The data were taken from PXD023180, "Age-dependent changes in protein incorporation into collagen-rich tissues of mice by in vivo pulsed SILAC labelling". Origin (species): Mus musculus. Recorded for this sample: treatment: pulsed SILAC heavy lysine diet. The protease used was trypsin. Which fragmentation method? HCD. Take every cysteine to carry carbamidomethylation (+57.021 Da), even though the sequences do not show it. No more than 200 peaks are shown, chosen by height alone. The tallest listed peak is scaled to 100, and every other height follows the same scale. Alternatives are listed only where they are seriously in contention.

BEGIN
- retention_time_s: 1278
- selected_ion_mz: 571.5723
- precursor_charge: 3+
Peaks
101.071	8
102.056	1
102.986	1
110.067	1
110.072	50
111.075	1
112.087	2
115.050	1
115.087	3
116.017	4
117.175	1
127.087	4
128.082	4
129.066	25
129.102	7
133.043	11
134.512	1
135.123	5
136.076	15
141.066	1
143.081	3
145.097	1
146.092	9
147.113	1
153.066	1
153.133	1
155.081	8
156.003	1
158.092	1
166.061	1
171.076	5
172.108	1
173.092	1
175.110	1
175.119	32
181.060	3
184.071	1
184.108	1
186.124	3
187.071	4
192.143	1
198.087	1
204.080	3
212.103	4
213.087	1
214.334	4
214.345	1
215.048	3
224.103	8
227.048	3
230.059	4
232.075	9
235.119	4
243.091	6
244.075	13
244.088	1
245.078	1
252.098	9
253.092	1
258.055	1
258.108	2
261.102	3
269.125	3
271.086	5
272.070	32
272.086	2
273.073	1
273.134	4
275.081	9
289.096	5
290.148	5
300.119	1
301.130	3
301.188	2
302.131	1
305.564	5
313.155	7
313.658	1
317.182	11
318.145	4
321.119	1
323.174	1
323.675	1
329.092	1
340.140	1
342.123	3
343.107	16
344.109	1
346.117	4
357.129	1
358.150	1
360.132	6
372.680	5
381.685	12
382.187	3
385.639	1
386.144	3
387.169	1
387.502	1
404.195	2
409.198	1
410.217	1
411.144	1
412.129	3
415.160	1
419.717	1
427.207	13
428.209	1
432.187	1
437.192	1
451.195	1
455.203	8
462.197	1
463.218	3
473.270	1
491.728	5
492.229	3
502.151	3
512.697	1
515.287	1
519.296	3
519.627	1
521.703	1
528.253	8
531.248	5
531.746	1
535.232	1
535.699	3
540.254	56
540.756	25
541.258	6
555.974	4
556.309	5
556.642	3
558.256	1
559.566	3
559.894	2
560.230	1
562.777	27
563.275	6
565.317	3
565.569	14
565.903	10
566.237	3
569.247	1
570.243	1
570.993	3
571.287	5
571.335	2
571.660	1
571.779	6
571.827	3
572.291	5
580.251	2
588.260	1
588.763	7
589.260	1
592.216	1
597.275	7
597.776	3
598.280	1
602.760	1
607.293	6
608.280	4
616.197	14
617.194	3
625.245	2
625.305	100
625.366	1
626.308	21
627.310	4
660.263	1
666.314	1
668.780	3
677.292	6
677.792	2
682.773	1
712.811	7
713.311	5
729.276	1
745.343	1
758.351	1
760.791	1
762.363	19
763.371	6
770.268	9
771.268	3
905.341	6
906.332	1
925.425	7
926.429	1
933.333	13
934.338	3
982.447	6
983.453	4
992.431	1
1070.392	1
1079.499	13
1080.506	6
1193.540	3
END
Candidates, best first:
1) QCACNPGYHPTHDR (prob. 0.99)
Mods: only the fixed ones
Molecular formula: C69H101N25O23S2
Monoisotopic mass: 1711.6944 Da
Cleavages seen: 12 of 13
Precursor neutral mass: 1711.695 Da
Cleavage: one end was not made by the enzyme
Labelled peaks: 101.071: a1 | 110.072: immonium H | 111.075: immonium H isotope | 112.087: immonium R-NH3 | 127.087: int PG-CO | 133.043: immonium C(cam) | 136.076: immonium Y | 155.081: int PG | 158.092: y1-NH3 | 175.119: y1 | 184.108: int NP-CO | 204.080: int CA-CO | 212.103: int NP | 232.075: int CA | 235.119: int HP | 253.092: int HD | 261.102: a2 | 269.125: int NPG | 271.086: b2-H2O | 272.070: b2-NH3 | 272.086: b2-H2O isotope | 273.073: b2-NH3 isotope | 273.134: int YH-CO | 275.081: int CN | 289.096: b2 | 290.148: y2 | 301.130: int YH | 302.131: int YH isotope | 313.155: y5^2 | 313.658: y5^2 isotope | 318.145: int PGY | 342.123: b3-H2O | 343.107: b3-NH3 | 344.109: b3-NH3 isotope | 346.117: int ACN | 358.150: int GYH | 360.132: b3 | 372.680: y6-H2O^2 | 381.685: y6^2 | 382.187: y6^2 isotope | 409.198: y3-H2O | 427.207: y3 | 428.209: y3 isotope | 432.187: int NPGY | 451.195: int PTHD | 455.203: int PGYH | 463.218: y7^2 | 491.728: y8^2 | 492.229: y8^2 isotope | 502.151: b4-H2O | 528.253: y4 | 531.248: y9-H2O^2 | 531.746: y9-H2O^2 isotope | 535.699: b9-H2O^2 | 540.254: y9^2 | 540.756: y9^2 isotope | 541.258: y9^2 2nd isotope | 565.569: prec-H2O^3 | 565.903: prec-H2O^3 isotope | 566.237: prec-H2O^3 2nd isotope | 588.763: y10-NH3^2 | 589.260: y10-NH3^2 isotope | 597.275: y10^2 | 597.776: y10^2 isotope | 598.280: y10^2 2nd isotope | 607.293: y5-H2O | 608.280: y5-NH3 | 616.197: b5-H2O | 625.305: y5 | 626.308: y5 isotope | 627.310: y5 2nd isotope | 668.780: y11-NH3^2 | 677.292: y11^2 | 677.792: y11^2 isotope | 712.811: y12^2 | 713.311: y12^2 isotope | 745.343: y6-NH3 | 760.791: b13-H2O^2 | 762.363: y6 | 763.371: y6 isotope | 770.268: b7-H2O | 771.268: b7-H2O isotope | 925.425: y7 | 926.429: y7 isotope | 933.333: b8-H2O | 934.338: b8-H2O isotope | 982.447: y8 | 983.453: y8 isotope | 1070.392: b9-H2O | 1079.499: y9 | 1080.506: y9 isotope | 1193.540: y10